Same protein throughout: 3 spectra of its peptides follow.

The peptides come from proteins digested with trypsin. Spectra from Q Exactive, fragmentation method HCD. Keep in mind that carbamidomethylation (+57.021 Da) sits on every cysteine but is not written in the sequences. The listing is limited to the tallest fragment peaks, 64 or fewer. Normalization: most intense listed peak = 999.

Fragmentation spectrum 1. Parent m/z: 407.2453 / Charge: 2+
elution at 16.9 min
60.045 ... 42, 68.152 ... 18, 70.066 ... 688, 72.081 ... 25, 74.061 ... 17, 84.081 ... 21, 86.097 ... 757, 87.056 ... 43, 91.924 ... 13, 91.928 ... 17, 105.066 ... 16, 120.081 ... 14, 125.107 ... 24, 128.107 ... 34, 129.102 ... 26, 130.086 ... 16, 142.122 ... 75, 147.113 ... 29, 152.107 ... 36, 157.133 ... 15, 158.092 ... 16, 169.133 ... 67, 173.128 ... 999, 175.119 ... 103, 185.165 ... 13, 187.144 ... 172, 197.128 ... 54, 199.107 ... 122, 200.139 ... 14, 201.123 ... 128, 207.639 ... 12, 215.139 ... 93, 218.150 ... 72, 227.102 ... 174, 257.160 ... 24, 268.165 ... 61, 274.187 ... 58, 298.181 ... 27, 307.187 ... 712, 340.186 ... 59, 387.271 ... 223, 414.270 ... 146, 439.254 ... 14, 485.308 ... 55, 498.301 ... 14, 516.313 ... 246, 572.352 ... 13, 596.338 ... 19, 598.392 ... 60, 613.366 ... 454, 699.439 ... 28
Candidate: SIPEIVR
Chance of being right: 95%
Lower-ranked matches: n/a
Fragment annotation: 60.045 -> a1 | 70.066 -> immonium P | 72.081 -> immonium V | 86.097 -> immonium L/I | 158.092 -> y1-NH3 | 173.128 -> a2 | 175.119 -> y1 | 199.107 -> int(PE-CO) | 201.123 -> b2 | 227.102 -> int(PE) | 257.160 -> y2-NH3 | 274.187 -> y2 | 307.187 -> y5^2 | 340.186 -> int(IPE) | 387.271 -> y3 | 439.254 -> int(PEIV) | 498.301 -> y4-H2O | 516.313 -> y4 | 596.338 -> y5-NH3 | 613.366 -> y5

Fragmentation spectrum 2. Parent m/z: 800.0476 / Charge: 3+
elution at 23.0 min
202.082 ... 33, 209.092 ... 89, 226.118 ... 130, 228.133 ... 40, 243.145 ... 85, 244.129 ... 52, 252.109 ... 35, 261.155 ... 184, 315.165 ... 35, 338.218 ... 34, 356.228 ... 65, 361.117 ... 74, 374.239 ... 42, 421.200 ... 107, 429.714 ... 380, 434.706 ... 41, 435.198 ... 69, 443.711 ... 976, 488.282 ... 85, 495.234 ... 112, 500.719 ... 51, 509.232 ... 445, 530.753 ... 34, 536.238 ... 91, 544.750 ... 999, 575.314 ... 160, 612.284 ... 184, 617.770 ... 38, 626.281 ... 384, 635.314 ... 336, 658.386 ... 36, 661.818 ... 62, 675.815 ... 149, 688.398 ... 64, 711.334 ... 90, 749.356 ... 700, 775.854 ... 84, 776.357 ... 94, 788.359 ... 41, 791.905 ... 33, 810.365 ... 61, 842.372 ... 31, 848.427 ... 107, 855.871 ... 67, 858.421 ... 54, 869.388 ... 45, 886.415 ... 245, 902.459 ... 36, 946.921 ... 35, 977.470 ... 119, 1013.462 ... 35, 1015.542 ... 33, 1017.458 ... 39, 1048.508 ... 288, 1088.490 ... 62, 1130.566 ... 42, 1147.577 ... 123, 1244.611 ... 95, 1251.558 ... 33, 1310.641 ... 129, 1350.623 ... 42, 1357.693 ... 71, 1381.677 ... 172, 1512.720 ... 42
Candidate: RVYTDNHMAYVAECLSNINK
Chance of being right: 99%
Lower-ranked matches: n/a
Fragment annotation: 202.082 -> int(SN) | 228.133 -> int(NI) | 243.145 -> y2-H2O | 244.129 -> y2-NH3 | 252.109 -> int(NH) | 261.155 -> y2 | 315.165 -> int(LSN) | 356.228 -> y3-H2O | 361.117 -> int(AEC) | 374.239 -> y3 | 434.706 -> b7-H2O^2 | 435.198 -> b7-NH3^2 | 443.711 -> b7^2 | 488.282 -> y4 | 500.719 -> b8-NH3^2 | 509.232 -> b8^2 | 536.238 -> b9-NH3^2 | 544.750 -> b9^2 | 575.314 -> y5 | 617.770 -> b10-NH3^2 | 626.281 -> b10^2 | 635.314 -> b5 | 675.815 -> b11^2 | 688.398 -> y6 | 711.334 -> b12^2 | 749.356 -> b6 | 775.854 -> b13^2 | 776.357 -> b13^2 iso1 | 848.427 -> y7 | 855.871 -> b14^2 | 858.421 -> a7 | 869.388 -> b7-NH3 | 886.415 -> b7 | 946.921 -> b16-H2O^2 | 977.470 -> y8 | 1017.458 -> b8 | 1048.508 -> y9 | 1088.490 -> b9 | 1147.577 -> y10 | 1251.558 -> b10 | 1310.641 -> y11 | 1350.623 -> b11 | 1381.677 -> y12 | 1512.720 -> y13

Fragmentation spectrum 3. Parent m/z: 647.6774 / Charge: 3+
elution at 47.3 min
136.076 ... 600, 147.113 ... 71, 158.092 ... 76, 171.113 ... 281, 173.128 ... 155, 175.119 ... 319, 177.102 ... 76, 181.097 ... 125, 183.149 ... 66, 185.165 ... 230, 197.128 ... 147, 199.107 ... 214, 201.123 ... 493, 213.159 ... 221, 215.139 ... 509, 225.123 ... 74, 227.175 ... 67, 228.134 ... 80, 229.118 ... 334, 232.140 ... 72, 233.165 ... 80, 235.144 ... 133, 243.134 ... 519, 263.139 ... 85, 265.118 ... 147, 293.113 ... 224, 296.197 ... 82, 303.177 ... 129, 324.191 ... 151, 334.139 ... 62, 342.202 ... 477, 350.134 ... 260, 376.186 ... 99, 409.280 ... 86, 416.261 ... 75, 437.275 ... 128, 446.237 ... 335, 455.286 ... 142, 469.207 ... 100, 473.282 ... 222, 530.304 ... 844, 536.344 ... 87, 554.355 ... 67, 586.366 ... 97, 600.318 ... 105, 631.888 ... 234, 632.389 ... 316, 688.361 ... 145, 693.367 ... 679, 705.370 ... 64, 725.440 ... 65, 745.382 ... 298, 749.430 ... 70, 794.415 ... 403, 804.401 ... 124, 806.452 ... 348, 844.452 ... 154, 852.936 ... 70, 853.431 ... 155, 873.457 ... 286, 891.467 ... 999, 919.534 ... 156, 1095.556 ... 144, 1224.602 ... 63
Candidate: ELVIVYEGFPTYGGLAGR
Chance of being right: 99%
Lower-ranked matches: n/a
Fragment annotation: 136.076 -> immonium Y | 158.092 -> y1-NH3 | 171.113 -> int(GL) | 175.119 -> y1 | 181.097 -> int(PT-H2O) | 185.165 -> int(LV-CO) | 199.107 -> int(PT) | 213.159 -> int(LV) | 215.139 -> a2 | 225.123 -> b2-H2O | 228.134 -> int(GGL) | 232.140 -> y2 | 235.144 -> int(VY-CO) | 243.134 -> b2 | 263.139 -> int(VY) | 265.118 -> int(TY) | 293.113 -> int(YE) | 303.177 -> y3 | 324.191 -> b3-H2O | 334.139 -> int(EGF) | 342.202 -> b3 | 350.134 -> int(YEG) | 416.261 -> y4 | 437.275 -> b4-H2O | 446.237 -> y9^2 | 455.286 -> b4 | 473.282 -> y5 | 530.304 -> y6 | 536.344 -> b5-H2O | 554.355 -> b5 | 693.367 -> y7 | 794.415 -> y8 | 873.457 -> y9-H2O | 891.467 -> y9 | 1095.556 -> y11 | 1224.602 -> y12

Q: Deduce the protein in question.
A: Tyrosine phenol-lyase (Beta-tyrosinase) (COPRO5265_1547, B5Y6C5, Coprothermobacter proteolyticus).

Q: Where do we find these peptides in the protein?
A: SIPEIVR (235-241), ELVIVYEGFPTYGGLAGR (280-297), RVYTDNHMAYVAECLSNINK (402-421).

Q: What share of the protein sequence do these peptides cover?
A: In residues: 45 of 448, or 10%.